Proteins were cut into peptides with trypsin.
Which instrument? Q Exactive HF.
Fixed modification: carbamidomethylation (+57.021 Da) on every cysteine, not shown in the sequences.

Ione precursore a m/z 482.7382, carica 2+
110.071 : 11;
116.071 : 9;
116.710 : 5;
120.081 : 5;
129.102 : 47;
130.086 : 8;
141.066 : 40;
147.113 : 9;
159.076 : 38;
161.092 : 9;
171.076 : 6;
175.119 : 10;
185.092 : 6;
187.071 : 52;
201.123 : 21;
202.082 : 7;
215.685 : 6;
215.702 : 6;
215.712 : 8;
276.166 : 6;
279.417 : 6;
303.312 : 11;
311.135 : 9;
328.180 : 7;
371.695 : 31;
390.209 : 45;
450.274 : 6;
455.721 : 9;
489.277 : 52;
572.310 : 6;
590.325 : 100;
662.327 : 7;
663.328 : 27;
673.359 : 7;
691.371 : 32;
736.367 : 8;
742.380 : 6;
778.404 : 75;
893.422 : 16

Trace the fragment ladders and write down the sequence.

The precursor is at m/z 482.7382, its charge is 2+, and its neutral mass is 963.462 Da.

Series: y; read from: C-terminus; start: water plus a proton (19.018):
y1 175.119: +156.101 = R
y2 276.166: +101.047 = T
y3 390.209: +114.043 = N
y4 489.277: +99.068 = V
y5 590.325: +101.048 = T
y6 691.371: +101.046 = T
y7 778.404: +87.033 = S
y8 893.422: +115.018 = D
What is left from the last y ion to MH+: 71.05 = A

The peptide in the match is ADSTTVNTR, at 963.462 Da by calculation.

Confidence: firm, 99%
Peaks accounted for:
159.076,a2
175.119,y1
187.071,b2
201.123,int. TV
276.166,y2
390.209,y3
489.277,y4
572.310,y5-H2O
590.325,y5
673.359,y6-H2O
691.371,y6
778.404,y7
893.422,y8